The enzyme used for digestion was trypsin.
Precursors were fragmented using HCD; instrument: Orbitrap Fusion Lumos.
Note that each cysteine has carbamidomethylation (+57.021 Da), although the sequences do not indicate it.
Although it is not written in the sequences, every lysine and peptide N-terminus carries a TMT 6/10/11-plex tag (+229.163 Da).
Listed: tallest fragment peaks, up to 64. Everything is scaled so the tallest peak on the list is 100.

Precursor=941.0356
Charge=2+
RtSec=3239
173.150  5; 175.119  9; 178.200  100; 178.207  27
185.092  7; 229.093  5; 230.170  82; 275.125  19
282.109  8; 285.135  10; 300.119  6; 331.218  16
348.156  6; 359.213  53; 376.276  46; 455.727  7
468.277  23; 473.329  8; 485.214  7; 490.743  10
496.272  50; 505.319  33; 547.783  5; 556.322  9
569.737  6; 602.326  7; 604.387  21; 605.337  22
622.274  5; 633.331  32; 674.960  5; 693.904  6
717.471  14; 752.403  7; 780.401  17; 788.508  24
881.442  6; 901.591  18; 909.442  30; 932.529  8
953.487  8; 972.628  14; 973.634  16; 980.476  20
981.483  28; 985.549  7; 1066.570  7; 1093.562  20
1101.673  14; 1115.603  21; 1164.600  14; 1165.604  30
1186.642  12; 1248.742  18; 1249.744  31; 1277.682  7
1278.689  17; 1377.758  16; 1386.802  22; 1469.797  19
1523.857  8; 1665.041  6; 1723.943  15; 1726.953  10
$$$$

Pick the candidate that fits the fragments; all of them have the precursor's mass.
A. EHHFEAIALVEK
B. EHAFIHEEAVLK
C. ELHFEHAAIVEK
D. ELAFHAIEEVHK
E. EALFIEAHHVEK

Option: A; peptide: EHHFEAIALVEK.

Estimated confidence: almost certain, 99%
Annotation: 376.276 = y(1), 505.319 = y(2), 604.387 = y(3), 717.471 = y(4), 788.508 = y(5), 901.591 = y(6), 972.628 = y(7), 1101.673 = y(8), 1248.742 = y(9), 359.213 = b(1), 496.272 = b(2), 633.331 = b(3), 780.401 = b(4), 909.442 = b(5), 980.476 = b(6), 490.743 = b(6)++, 1093.562 = b(7), 1164.600 = b(8), 1277.682 = b(9), 331.218 = a(1), 468.277 = a(2), 605.337 = a(3), 752.403 = a(4), 881.442 = a(5), 932.529 = precursor-NH3++, 275.125 = internal HH, 285.135 = internal HF, 348.156 = internal FEA, 485.214 = internal HFEA, 230.170 = whole tag, 973.634 = y(7) 13C